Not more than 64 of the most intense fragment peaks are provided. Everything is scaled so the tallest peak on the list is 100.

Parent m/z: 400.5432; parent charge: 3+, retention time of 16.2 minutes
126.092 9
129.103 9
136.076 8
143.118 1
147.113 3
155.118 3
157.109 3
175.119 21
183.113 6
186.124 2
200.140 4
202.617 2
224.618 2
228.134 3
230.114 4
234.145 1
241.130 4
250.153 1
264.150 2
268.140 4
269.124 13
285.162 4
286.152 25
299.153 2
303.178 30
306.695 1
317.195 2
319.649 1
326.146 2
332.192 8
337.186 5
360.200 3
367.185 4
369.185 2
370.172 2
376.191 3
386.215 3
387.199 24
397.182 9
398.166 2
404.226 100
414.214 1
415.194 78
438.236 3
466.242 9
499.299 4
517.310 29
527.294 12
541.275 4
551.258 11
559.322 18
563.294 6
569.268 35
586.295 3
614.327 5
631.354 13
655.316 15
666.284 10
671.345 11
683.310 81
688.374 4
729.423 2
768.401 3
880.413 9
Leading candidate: REEPGNITQR - 0.99
PTMs: none
Molecular formula: C48H82N18O18
Calculated mass: 1198.6054 Da
Precursor mass error: +1.9 ppm
Bonds covered: 8 of 9
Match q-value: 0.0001
Identified fragments:
175.119: y1
303.178: y2
404.226: y3
202.617: y3²⁺
517.310: y4
631.354: y5
688.374: y6
286.152: b2
415.194: b3
569.268: b5
683.310: b6
157.109: y1-H2O
386.215: y3-H2O
499.299: y4-H2O
250.153: y4-H2O²⁺
614.327: y5-NH3
671.345: y6-NH3
768.401: y7-NH3
268.140: b2-H2O
269.124: b2-NH3
397.182: b3-H2O
398.166: b3-NH3
551.258: b5-H2O
666.284: b6-NH3
880.413: b8-NH3
387.199: a3
541.275: a5
655.316: a6
200.140: int(NI-CO)
228.134: int(NI)
230.114: int(TQ)

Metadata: Protease used: trypsin. Instrument of acquisition: Q Exactive.